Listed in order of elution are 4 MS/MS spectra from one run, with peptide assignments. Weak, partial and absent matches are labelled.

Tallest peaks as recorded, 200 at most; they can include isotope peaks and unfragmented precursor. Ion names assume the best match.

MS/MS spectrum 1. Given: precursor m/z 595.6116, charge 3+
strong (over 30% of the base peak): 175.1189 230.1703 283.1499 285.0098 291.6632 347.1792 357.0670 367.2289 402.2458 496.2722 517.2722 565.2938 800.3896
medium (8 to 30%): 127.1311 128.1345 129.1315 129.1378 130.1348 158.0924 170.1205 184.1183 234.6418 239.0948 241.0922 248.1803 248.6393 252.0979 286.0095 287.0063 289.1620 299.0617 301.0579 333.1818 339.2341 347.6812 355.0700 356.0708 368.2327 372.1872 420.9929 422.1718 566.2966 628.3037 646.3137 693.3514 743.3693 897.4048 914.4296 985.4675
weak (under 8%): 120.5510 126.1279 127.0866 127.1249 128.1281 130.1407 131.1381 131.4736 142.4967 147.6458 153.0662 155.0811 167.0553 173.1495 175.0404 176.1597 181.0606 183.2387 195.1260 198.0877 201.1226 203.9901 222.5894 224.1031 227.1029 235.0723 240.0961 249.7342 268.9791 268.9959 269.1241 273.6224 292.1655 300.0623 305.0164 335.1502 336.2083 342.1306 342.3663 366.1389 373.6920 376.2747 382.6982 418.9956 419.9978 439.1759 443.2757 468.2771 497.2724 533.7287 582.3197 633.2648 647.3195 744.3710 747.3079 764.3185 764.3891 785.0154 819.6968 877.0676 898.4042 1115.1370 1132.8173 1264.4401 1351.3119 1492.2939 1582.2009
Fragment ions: none
Shortlist: none found

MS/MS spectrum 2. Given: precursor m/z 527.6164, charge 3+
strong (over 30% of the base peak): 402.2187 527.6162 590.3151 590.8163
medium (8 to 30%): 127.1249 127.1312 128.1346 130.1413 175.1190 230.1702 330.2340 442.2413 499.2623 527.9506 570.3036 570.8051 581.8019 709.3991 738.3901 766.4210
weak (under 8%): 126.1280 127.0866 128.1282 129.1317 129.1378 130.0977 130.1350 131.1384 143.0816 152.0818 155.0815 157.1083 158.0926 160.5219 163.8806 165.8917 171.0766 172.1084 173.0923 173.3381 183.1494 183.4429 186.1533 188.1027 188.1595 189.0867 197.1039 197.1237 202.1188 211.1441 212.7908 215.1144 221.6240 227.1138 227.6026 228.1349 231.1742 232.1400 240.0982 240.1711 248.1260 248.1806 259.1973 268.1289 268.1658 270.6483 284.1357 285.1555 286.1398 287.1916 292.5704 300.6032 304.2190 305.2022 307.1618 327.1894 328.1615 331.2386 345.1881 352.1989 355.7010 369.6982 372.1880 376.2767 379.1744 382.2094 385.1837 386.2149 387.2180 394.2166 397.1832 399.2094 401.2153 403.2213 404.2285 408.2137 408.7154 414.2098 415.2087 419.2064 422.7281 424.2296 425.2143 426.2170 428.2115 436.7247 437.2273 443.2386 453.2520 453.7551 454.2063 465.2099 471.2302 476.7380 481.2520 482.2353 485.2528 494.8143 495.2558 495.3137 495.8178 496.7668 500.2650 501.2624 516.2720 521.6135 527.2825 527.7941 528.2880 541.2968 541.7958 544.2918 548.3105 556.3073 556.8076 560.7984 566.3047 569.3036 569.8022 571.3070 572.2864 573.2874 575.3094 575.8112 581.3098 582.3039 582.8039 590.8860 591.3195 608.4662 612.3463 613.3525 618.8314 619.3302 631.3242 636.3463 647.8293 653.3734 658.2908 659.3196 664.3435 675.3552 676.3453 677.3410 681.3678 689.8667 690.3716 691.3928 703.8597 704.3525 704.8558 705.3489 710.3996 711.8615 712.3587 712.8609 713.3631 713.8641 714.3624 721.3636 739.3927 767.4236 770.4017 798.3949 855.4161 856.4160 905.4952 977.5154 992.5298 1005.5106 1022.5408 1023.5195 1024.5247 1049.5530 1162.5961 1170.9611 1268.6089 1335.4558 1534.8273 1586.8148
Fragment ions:
y1 175.1190
y2 232.1400
y3 345.1881
y4 442.2413
y4^2+ 221.6240
y5 499.2623
y6 612.3463
y7 709.3991
y8 766.4210
y12^2+ 590.3151
y13^2+ 647.8293
b1 287.1916
b2 402.2187
b4 572.2864
b5 659.3196
b6^2+ 408.2137
b7^2+ 436.7247
b8^2+ 485.2528
b9^2+ 541.7958
b10^2+ 570.3036
b11^2+ 618.8314
b12^2+ 675.3552
b13^2+ 703.8597
y1-18 157.1083
y1-17 158.0926
y2-17 215.1144
y3-17 328.1615
y4-18 424.2296
y4-17 425.2143
y5-17 482.2353
y9-17 905.4952
y9-17^2+ 453.2520
y10-17 992.5298
y10-17^2+ 496.7668
y11-17 1049.5530
y12-17 1162.5961
y12-18^2+ 581.3098
y12-17^2+ 581.8019
b6-17 798.3949
b6-18^2+ 399.2094
b7-17 855.4161
b7-17^2+ 428.2115
b8-17^2+ 476.7380
a1 259.1973
a4 544.2918
a5 631.3242
prec-18^3+ 521.6135
prec^3+ 527.6162
internal-GP-28 127.0866
internal-P(+15.99)G-28 143.0816
internal-GP 155.0815
internal-P(+15.99)G 171.0766
internal-PI-28 183.1494
internal-PI 211.1441
internal-GPP(+15.99) 268.1289
internal-GPI 268.1658
internal-P(+15.99)GSR 414.2098
internal-P(+15.99)GSRG 471.2302
intact tag 230.1702
reporter ion 126.1280
reporter ion 127.1249
reporter ion 127.1312
reporter ion 128.1282
reporter ion 128.1346
reporter ion 129.1317
reporter ion 129.1378
reporter ion 130.1350
reporter ion 130.1413
reporter ion 131.1384
intact tag iso1 231.1742
b2 iso1 403.2213
b2 iso2 404.2285
b6^2+ iso1 408.7154
y4-17 iso1 426.2170
b7^2+ iso1 437.2273
y9-17^2+ iso1 453.7551
y5 iso1 500.2650
prec^3+ iso1 527.9506
prec^3+ iso2 528.2880
b10^2+ iso1 570.8051
b10^2+ iso2 571.3070
b4 iso1 573.2874
y12-17^2+ iso1 582.3039
y12-17^2+ iso2 582.8039
y12^2+ iso1 590.8163
y12^2+ iso2 591.3195
y6 iso1 613.3525
b11^2+ iso1 619.3302
y7 iso1 710.3996
y8 iso1 767.4236
b7-17 iso1 856.4160
Shortlist:
1) (+229.16)-GDP(+15.99)GSRGPIGPP(+15.99)GR	favoured, 75%

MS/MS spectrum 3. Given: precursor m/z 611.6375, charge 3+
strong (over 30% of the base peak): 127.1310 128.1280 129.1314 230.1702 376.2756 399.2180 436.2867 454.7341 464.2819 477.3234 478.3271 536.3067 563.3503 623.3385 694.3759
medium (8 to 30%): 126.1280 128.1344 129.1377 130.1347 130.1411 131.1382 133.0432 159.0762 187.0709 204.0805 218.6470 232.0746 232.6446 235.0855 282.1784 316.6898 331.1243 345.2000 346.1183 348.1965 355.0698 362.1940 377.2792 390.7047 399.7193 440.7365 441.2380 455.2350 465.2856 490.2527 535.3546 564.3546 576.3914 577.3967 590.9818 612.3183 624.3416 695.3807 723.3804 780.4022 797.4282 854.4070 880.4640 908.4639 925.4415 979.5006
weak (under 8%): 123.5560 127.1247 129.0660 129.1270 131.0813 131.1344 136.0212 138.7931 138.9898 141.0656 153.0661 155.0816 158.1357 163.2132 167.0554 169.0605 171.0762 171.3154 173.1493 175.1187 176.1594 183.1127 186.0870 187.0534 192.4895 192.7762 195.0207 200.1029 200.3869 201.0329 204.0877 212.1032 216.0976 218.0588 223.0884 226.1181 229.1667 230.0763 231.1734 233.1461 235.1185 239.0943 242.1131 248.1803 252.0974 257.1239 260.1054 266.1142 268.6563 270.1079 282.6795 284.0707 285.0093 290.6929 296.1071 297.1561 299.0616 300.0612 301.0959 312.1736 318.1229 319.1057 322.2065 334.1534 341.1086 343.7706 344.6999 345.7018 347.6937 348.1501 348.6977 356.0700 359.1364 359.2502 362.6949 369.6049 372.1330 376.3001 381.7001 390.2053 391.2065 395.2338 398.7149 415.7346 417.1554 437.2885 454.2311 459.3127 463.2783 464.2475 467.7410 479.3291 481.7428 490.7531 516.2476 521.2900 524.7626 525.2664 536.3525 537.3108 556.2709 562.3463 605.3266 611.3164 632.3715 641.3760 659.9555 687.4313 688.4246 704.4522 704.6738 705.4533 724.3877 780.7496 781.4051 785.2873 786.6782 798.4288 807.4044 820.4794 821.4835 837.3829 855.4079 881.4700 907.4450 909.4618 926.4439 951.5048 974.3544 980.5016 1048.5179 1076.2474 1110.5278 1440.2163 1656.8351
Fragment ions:
y1 376.2756
y2 536.3067
y2^2+ 268.6563
y3 623.3385
y3^2+ 312.1736
y4 694.3759
y4^2+ 347.6937
y5 854.4070
y6 925.4415
y8 1110.5278
b2 464.2819
b2^2+ 232.6446
b3 563.3503
b3^2+ 282.1784
b4 723.3804
b4^2+ 362.1940
b5 780.4022
b5^2+ 390.7047
b6 908.4639
b6^2+ 454.7341
b7 979.5006
b7^2+ 490.2527
y1-17 359.2502
y3-18 605.3266
y5-17 837.3829
b5-18^2+ 381.7001
b7-17^2+ 481.7428
a2 436.2867
a3 535.3546
a6 880.4640
a7 951.5048
internal-AS-28 131.0813
internal-AS-18 141.0656
internal-AS 159.0762
internal-GQ 186.0870
internal-QA 200.1029
internal-AC(+57.02)-28 204.0805
internal-C(+57.02)G 218.0588
internal-AC(+57.02) 232.0746
internal-GQA 257.1239
internal-VC(+57.02) 260.1054
internal-C(+57.02)AS-18 301.0959
internal-C(+57.02)AS 319.1057
internal-C(+57.02)GQ 346.1183
internal-C(+57.02)GQA 417.1554
imm. C(cam) 133.0432
intact tag 230.1702
reporter ion 126.1280
reporter ion 127.1247
reporter ion 127.1310
reporter ion 128.1280
reporter ion 128.1344
reporter ion 129.1270
reporter ion 129.1314
reporter ion 129.1377
reporter ion 130.1347
reporter ion 130.1411
reporter ion 131.1344
reporter ion 131.1382
intact tag iso1 231.1734
b2^2+ iso1 233.1461
b3^2+ iso1 282.6795
b4^2+ iso1 362.6949
y1 iso1 377.2792
b5^2+ iso1 391.2065
a2 iso1 437.2885
b6^2+ iso1 455.2350
b2 iso1 465.2856
b7^2+ iso1 490.7531
y2 iso1 537.3108
b3 iso1 564.3546
y3 iso1 624.3416
y4 iso1 695.3807
b4 iso1 724.3877
b5 iso1 781.4051
y5 iso1 855.4079
a6 iso1 881.4700
b6 iso1 909.4618
y6 iso1 926.4439
b7 iso1 980.5016
Shortlist:
1) (+229.16)-PHVC(+57.02)GQAC(+57.02)ASC(+57.02)K(+229.16)	secure, 99%
Mods: a TMT 6/10/11-plex tag on the N-terminus, carbamidomethylation on C4, carbamidomethylation on C8, carbamidomethylation on C11 and a TMT 6/10/11-plex tag on K12
Mass error: +0.5 ppm
Intensity explained: 69%
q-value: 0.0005
Protein match: Laminin subunit alpha-5 (LAMA5, O15230)
Location: 801-812

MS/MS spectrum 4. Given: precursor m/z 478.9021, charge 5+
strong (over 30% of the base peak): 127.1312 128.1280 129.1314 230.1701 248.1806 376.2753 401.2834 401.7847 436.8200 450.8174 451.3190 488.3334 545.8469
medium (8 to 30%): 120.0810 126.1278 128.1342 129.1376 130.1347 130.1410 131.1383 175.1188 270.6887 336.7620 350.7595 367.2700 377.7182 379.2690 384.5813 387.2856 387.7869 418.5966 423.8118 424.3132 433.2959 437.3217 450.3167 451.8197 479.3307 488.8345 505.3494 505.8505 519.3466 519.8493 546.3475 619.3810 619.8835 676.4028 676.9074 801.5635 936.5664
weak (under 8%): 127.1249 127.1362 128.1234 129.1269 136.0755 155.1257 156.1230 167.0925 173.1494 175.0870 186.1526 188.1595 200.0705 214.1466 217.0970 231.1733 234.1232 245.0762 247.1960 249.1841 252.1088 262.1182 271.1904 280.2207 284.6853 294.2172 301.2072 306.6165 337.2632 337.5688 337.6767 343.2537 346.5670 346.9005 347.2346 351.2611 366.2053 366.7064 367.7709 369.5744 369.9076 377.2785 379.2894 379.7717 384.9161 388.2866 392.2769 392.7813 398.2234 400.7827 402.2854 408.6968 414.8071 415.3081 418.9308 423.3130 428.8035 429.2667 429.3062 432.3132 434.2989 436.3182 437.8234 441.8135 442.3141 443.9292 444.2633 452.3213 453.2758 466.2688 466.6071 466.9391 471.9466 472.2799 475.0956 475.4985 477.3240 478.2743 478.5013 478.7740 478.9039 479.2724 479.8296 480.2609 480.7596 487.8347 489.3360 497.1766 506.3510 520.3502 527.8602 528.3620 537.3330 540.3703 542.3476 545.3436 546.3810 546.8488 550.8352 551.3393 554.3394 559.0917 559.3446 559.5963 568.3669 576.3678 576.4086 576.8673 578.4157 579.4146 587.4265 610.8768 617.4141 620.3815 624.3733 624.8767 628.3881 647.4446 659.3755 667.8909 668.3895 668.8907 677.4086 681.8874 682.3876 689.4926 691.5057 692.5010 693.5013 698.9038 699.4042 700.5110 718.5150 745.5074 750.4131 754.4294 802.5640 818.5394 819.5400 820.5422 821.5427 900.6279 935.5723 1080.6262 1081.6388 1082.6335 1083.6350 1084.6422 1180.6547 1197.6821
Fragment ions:
y1 376.2753
y2^2+ 367.2700
y3^2+ 423.8118
y4^2+ 488.3334
y5^2+ 545.8469
y6^2+ 619.3810
y7^2+ 676.4028
b1 587.4265
b1^2+ 294.2172
b2 700.5110
b2^2+ 350.7595
b3 801.5635
b3^2+ 401.2834
b4 900.6279
b4^2+ 450.8174
b5^2+ 519.3466
b5^3+ 346.5670
b6^2+ 576.3678
b6^3+ 384.5813
b8^3+ 471.9466
y5-17^2+ 537.3330
y7-17^2+ 667.8909
b3-18^2+ 392.2769
b4-18^2+ 441.8135
b8-17^2+ 698.9038
prec-17^5+ 475.0956
prec^5+ 478.5013
internal-NF-28 234.1232
internal-DE 245.0762
internal-HN 252.1088
internal-NF 262.1182
imm. F 120.0810
intact tag 230.1701
reporter ion 126.1278
reporter ion 127.1249
reporter ion 127.1312
reporter ion 127.1362
reporter ion 128.1234
reporter ion 128.1280
reporter ion 128.1342
reporter ion 129.1269
reporter ion 129.1314
reporter ion 129.1376
reporter ion 130.1347
reporter ion 130.1410
reporter ion 131.1383
intact tag iso1 231.1733
b5^3+ iso1 346.9005
b5^3+ iso2 347.2346
b2^2+ iso1 351.2611
y2^2+ iso1 367.7709
y1 iso1 377.2785
b6^3+ iso1 384.9161
b3-18^2+ iso1 392.7813
b3^2+ iso1 401.7847
b3^2+ iso2 402.2854
y3^2+ iso1 424.3132
b4-18^2+ iso1 442.3141
b4^2+ iso1 451.3190
b4^2+ iso2 451.8197
b4^2+ iso3 452.3213
b8^3+ iso1 472.2799
y4^2+ iso1 488.8345
y4^2+ iso2 489.3360
b5^2+ iso1 519.8493
b5^2+ iso2 520.3502
y5^2+ iso1 546.3475
y5^2+ iso2 546.8488
b6^2+ iso1 576.8673
y6^2+ iso1 619.8835
y6^2+ iso2 620.3815
y7-17^2+ iso1 668.3895
y7-17^2+ iso2 668.8907
y7^2+ iso1 676.9074
y7^2+ iso2 677.4086
b8-17^2+ iso1 699.4042
b3 iso1 802.5640
Shortlist:
1) (+229.16)-K(+229.16)LTVHNFDELK(+229.16)K(+229.16) picked at isotope +2	secure, 99%
Mods: a TMT 6/10/11-plex tag on the N-terminus, a TMT 6/10/11-plex tag on K1, a TMT 6/10/11-plex tag on K11 and a TMT 6/10/11-plex tag on K12
Intensity explained: 65%
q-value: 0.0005
Protein match: Collagen alpha-6(VI) chain (COL6A6, A6NMZ7)
Location: 1155-1166

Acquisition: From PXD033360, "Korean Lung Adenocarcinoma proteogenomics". Organism of origin: Homo sapiens. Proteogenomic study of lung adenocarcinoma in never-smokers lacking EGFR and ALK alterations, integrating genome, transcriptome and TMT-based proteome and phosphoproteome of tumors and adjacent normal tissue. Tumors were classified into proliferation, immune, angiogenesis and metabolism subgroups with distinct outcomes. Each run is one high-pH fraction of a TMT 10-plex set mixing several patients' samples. Recorded for this sample: material: lung tissue; clinical group: never-smoker lung adenocarcinoma without EGFR or ALK alteration; extract: tryptic peptides, high-pH reversed-phase fraction, global proteome; fraction: 22. Protein digestion was performed with trypsin. Instrument = Q Exactive; fragmentation = HCD.